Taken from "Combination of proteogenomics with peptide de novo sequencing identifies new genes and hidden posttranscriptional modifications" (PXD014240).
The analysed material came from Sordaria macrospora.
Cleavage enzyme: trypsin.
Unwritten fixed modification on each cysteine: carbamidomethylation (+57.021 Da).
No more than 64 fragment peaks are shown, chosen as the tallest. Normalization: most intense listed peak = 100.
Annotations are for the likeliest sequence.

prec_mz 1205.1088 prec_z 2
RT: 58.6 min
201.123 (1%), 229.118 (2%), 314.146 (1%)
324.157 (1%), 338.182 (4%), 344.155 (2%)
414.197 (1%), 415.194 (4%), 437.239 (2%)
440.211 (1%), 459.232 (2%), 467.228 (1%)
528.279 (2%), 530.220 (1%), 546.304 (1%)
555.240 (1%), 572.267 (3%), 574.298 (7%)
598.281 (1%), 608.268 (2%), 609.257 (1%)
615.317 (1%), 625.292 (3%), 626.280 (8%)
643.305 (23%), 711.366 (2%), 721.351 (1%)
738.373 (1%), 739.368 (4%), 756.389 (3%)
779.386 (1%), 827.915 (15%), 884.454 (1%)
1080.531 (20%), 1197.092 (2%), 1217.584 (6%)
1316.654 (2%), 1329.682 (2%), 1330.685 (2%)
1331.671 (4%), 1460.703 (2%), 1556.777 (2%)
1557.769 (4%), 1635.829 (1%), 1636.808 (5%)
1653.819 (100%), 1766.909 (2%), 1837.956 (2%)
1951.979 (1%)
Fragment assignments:
338.182 y2 +YR
467.228 y3 +E
1080.531 y9
1217.584 y10 +H
1330.685 y11 +L
1556.777 y13 +PE
1653.819 y14 +P
1766.909 y15 +I
1837.956 y16 +A
1951.979 y17 +N
229.118 b2 +DI
572.267 b5 +TQN
643.305 b6 +A
756.389 b7 +I
1329.682 b12
721.351 y12-H2O(2+)
1635.829 y14-H2O
1636.808 y14-NH3
440.211 b4-H2O
555.240 b5-NH3
625.292 b6-H2O
626.280 b6-NH3
738.373 b7-H2O
739.368 b7-NH3
201.123 a2
314.146 int QNA
324.157 int PPE
344.155 int TQN
415.194 int TQNA
437.239 int IPPE
574.298 int PPELH
1557.769 y13 isotope
Possible identities:
* DITQNAIPPELHPSNTTIEYR	0.99
Modified residues: none
Molecular formula: C105H165N29O36
Protein match: Protein transport protein SEC23 (SMACR_04008, A0A8S8ZPE0)
Location: 101-121
Neutral mass: 2408.203 Da
Order not shown by the fragments: D1-I2, T3-Q4, P9-E10, P13-I18, Y20-R21